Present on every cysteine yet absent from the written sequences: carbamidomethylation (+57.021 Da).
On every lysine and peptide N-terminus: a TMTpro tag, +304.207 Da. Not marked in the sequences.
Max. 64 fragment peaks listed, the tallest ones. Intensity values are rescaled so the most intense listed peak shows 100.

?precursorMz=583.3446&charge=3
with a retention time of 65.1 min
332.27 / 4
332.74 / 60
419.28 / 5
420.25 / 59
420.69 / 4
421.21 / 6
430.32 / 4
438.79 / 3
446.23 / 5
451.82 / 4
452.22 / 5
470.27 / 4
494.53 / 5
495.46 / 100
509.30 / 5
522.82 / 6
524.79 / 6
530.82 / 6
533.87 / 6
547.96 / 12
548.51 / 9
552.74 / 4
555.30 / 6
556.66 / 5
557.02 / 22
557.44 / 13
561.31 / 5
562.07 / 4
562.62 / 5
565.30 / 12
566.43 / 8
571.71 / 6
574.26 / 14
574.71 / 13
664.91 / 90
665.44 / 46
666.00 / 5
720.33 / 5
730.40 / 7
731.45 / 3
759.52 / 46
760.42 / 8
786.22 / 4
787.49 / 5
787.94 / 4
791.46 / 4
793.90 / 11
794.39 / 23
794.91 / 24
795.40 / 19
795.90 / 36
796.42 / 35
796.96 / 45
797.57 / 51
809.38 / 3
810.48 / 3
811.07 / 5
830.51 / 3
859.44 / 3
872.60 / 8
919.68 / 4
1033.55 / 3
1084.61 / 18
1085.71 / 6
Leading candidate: DPLELPDGKR
Assignment confidence: almost certain
Modifications: only the fixed ones
Formula: C65[13C]14H132N16[15N]4O23
Mass error: -0.3 ppm
Matched intensity: 42%
Bonds covered: 5 of 9
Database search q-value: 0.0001
Source protein: fumarylacetoacetase (KY5_4722c, A0A291QD69)
Taxon: Streptomyces formicae
Precursor neutral mass: 1747.012 Da
Residues whose order the peaks leave open: P2-E4, P6-D7, G8-K9
Ion assignments: 332.74 y3^2, 495.46 y6^2, 664.91 y9^2, 420.25 b1, 759.52 b4, 872.60 b5, 1084.61 b7, 787.49 b9^2, 760.42 b4 iso1, 1085.71 b7 iso1

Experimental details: Biological source: Streptomyces formicae. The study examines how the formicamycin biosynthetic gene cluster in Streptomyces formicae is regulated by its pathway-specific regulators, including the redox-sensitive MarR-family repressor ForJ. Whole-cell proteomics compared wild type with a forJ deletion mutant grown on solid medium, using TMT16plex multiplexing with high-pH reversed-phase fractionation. Sample conditions: material: whole-cell biomass; medium: SFM agar; time: 5 days growth. Protein digestion was performed with trypsin. The mass spectrometer used was Orbitrap Eclipse, with CID as the fragmentation method. Fragment masses are of low resolution, good to about 0.5 m/z.